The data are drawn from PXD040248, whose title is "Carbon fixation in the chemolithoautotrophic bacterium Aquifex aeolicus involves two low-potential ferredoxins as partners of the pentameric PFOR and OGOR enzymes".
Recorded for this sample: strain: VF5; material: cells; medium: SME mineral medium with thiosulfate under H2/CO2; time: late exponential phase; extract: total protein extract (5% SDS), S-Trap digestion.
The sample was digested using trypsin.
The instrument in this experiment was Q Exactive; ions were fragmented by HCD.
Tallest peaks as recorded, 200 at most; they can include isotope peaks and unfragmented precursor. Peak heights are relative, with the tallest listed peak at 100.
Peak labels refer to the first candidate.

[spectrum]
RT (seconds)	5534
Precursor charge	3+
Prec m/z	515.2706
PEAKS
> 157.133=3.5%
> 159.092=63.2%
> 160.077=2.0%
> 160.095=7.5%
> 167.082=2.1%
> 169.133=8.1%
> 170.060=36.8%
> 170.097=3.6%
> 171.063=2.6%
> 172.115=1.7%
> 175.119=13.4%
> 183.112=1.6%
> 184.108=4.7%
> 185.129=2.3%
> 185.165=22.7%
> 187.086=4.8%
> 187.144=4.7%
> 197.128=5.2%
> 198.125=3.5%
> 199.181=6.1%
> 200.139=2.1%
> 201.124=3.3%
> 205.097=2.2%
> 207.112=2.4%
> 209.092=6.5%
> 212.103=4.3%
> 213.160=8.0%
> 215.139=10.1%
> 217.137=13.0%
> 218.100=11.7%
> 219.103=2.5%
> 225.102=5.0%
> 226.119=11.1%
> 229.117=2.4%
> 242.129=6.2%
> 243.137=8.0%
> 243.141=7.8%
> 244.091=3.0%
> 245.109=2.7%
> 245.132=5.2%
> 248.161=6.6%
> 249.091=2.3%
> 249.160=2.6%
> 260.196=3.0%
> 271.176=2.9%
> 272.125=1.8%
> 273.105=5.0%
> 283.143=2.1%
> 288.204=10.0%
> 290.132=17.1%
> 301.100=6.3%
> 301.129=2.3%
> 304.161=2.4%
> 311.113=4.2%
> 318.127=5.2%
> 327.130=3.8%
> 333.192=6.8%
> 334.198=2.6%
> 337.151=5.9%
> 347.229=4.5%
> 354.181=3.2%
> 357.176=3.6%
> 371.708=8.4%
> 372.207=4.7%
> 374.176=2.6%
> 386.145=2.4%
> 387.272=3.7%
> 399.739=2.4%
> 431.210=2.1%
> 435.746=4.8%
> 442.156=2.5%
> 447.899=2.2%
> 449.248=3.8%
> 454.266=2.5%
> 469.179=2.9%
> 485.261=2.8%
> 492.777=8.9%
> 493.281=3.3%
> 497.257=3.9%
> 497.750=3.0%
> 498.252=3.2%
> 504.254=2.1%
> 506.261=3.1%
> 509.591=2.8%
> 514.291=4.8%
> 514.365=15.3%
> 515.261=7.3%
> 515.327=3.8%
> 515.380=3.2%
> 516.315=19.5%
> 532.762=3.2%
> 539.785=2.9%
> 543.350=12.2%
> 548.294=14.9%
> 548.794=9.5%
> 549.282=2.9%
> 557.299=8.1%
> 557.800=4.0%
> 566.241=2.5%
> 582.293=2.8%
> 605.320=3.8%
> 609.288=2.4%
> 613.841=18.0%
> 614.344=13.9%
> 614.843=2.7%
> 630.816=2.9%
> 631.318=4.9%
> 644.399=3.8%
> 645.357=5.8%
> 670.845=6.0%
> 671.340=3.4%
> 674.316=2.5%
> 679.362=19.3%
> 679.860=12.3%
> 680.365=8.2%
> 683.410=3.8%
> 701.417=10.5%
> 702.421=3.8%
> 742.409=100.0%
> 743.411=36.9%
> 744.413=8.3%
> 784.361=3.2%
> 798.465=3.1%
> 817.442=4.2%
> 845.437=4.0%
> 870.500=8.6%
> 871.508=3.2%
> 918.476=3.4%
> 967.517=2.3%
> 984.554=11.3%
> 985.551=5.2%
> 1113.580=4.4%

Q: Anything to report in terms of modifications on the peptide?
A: No reportable modification.

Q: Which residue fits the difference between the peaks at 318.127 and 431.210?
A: With a residue mass of 113.084, leucine or isoleucine (L/I) matches the gap of 113.083.

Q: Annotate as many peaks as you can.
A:
imm W	159.092
imm W+i	160.095
y_1	175.119
int(VI-CO)	185.165
int(EV-CO)	201.124
int(VI)	213.160
int(ML-CO)	217.137
int(EV)	229.117
int(EN)	244.091
int(ML)	245.132
y_2-NH3	271.176
y_2	288.204
a_2	290.132
b_2	318.127
int(LEN)	357.176
y_6^2	371.708
y_6^2+i	372.207
int(MLE)	374.176
y_3	387.272
b_3	431.210
y_8^2	492.777
y_8^2+i	493.281
precursor-NH3^3	509.591
y_9-H2O^2	548.294
y_9-H2O^2+i	548.794
y_9^2	557.299
y_9^2+i	557.800
y_10^2	613.841
y_10^2+i	614.344
y_10^2+2i	614.843
y_5	645.357
y_11-NH3^2	670.845
y_11^2	679.362
y_11^2+i	679.860
y_11^2+2i	680.365
y_6	742.409
y_6+i	743.411
y_6+2i	744.413
y_7	870.500
y_7+i	871.508
y_8-NH3	967.517
y_8	984.554
y_8+i	985.551
y_9	1113.580

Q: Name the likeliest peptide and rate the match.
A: WMLENKPEEVIR
Probability correct: 99%

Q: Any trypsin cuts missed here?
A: None present.